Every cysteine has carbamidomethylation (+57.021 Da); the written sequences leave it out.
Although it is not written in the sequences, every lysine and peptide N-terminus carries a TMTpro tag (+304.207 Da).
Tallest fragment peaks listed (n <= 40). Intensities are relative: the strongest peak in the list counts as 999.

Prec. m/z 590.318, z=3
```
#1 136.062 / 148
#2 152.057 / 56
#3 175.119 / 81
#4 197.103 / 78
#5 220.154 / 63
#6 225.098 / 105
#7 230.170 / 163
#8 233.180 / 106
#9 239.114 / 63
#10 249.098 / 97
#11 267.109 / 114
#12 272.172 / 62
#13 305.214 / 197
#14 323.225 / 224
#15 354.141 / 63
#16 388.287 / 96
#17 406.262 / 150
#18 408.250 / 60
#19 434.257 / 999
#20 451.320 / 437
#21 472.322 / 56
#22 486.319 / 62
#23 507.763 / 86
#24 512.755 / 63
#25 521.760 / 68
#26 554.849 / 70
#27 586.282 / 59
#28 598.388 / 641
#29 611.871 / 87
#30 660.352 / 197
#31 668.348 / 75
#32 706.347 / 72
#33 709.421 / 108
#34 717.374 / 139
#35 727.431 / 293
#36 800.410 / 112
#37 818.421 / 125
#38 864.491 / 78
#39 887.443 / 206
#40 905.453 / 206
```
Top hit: EPEGTSHEFK [0.99]
Modified residues: only the fixed ones | Intensity explained: 76% | Cleavages seen: 8 of 9 | Protein: Metal-response element-binding transcription factor 2 (Mtf2, Q02395) | Residues: 364-373 | Precursor neutral mass: 1767.932 Da
Fragment assignments:
* 451.320 = y1
* 598.388 = y2
* 727.431 = y3
* 864.491 = y4
* 668.348 = y9(2+)
* 434.257 = b1
* 660.352 = b3
* 717.374 = b4
* 818.421 = b5
* 905.453 = b6
* 521.760 = b7(2+)
* 586.282 = b8(2+)
* 709.421 = y3-H2O
* 800.410 = b5-H2O
* 887.443 = b6-H2O
* 512.755 = b7-H2O(2+)
* 406.262 = a1
* 197.103 = internal-SH-CO
* 225.098 = internal-SH
* 239.114 = internal-HE-CO
* 249.098 = internal-HE-H2O
* 267.109 = internal-HE
* 354.141 = internal-SHE
* 305.214 = cleaved tag

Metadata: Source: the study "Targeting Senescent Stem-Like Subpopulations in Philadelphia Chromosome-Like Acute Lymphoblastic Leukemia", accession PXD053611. The sample analysed here came from Mus musculus. Experimental condition: run type: fraction series; material: leukemia cells from xenograft; health: CRLF2-rearranged Ph-like B-cell acute lymphoblastic leukemia; treatment: ruxolitinib in vivo; extract: TiO2 phosphopeptide enrichment; mixed channels: ruxolitinib 0, 3, 7, 28, 56 days in two xenograft models; fraction: 2. Proteins were digested with trypsin. Spectra were acquired by HCD fragmentation; the instrument was Q Exactive HF.